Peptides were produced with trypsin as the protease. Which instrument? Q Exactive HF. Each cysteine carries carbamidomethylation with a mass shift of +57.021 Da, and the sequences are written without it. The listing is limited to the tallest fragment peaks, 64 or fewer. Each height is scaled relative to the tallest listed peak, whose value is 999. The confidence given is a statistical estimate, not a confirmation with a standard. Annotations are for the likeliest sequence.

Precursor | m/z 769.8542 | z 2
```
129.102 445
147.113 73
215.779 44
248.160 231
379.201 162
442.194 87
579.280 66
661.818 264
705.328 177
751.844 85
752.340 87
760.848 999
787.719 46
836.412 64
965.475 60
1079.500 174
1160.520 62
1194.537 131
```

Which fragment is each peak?
760.85 -> precursor-H2O^2 | 129.10 -> y1-H2O | 661.82 -> y11^2 | 248.16 -> y2 | 705.33 -> y12^2 | 1079.50 -> y9 | 379.20 -> y3 | 1194.54 -> y10 | 442.19 -> b4-H2O | 147.11 -> y1 | 579.28 -> y5 | 836.41 -> y7 | 1160.52 -> b10 | 965.48 -> y8

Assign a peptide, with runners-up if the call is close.
1. ESKDNEEKAEMTK (prob. 99%)